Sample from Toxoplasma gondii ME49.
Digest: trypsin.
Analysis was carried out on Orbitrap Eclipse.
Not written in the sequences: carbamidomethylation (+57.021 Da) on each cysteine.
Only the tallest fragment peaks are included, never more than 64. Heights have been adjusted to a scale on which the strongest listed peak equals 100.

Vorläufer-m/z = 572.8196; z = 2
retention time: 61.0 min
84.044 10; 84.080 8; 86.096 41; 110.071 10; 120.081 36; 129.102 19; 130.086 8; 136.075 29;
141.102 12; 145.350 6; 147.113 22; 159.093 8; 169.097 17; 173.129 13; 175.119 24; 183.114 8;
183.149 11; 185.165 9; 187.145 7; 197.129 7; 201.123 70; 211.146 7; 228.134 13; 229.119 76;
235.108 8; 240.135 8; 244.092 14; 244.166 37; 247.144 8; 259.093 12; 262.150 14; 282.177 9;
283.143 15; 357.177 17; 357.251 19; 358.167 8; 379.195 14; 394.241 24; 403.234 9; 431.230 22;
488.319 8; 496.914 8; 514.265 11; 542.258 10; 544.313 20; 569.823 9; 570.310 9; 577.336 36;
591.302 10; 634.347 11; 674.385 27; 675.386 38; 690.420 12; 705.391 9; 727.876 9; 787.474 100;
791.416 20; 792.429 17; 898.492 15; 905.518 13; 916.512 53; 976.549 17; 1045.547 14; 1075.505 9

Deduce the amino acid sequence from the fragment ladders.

Precursor neutral mass is 1143.625 Da (m/z 572.8196, charge state 2+).

The y ladder begins at 19.018 (water plus a proton) and is read from the C-terminus:
y1 147.113: +128.095 = K
y2 244.166: +97.053 = P
y3 357.251: +113.085 = L/I
y5 577.336: +220.085 = a gap that may be G + Y (this step gives no order)
y6 690.420: +113.084 = L/I
y7 787.474: +97.054 = P
y8 916.512: +129.038 = E
The gap from the last y ion to the whole peptide (MH+) is 228.12, which corresponds to a gap that may be D + L/I, or E + V (this step gives no order)

What the steps support is <gap 228.12>EPL<gap 220.085>LPK; they leave the rest open. Read L as L or I.

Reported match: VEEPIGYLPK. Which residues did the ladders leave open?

- VE: calculated 228.111, observed 228.12
- GY: calculated 220.085, observed 220.085
Its calculated mass is 1143.618 Da, and the precursor gives 1143.625.

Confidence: 90%
Peak identities:
y1 147.113
y2 244.166
y3 357.251
y5 577.336
y6 690.420
y7 787.474
y7++ 394.241
y8 916.512
b2 229.119
y1-H2O 129.102
y1-NH3 130.086
a2 201.123
int PI-CO 183.149
int PI 211.146
int EE 259.093
int PIGY 431.230
int PIGYL 544.313
imm(E-H2O) 84.044
imm(K-NH3) 84.080
imm(L/I) 86.096
imm(Y) 136.075